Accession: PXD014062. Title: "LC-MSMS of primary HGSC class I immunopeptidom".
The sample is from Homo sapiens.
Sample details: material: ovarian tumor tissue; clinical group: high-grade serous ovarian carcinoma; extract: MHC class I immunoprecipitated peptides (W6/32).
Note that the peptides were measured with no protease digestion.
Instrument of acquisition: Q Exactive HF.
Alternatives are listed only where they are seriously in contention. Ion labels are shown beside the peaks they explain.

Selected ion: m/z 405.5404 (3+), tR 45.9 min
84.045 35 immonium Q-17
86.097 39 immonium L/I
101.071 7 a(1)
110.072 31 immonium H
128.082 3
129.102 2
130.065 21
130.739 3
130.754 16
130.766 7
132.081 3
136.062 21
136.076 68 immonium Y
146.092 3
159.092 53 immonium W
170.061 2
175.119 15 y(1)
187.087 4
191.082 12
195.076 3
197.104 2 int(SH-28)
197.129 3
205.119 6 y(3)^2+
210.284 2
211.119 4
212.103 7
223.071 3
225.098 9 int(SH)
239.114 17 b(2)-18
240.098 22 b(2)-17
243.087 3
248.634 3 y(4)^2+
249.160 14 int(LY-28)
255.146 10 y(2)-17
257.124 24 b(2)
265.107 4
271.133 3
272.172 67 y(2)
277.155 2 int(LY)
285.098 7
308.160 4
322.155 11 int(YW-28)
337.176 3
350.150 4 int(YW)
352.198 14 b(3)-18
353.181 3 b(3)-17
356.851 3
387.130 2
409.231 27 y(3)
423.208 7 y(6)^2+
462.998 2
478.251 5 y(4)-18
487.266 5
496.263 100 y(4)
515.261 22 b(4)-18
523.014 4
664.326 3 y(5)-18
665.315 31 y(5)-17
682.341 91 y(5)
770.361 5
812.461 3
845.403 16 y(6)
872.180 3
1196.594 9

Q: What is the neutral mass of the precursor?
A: 1213.599 Da, i.e. (m/z − 1.00728) × 3.

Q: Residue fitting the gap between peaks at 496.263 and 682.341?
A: The step is 186.078; tryptophan (W) has residue mass 186.079 and matches it.

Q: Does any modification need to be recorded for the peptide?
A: None to report.

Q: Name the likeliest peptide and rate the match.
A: QQLYWSHPR
Reliability: 0.99

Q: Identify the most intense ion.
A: m/z 496.263: y(4), the last 4 residues (SHPR), charge 1+.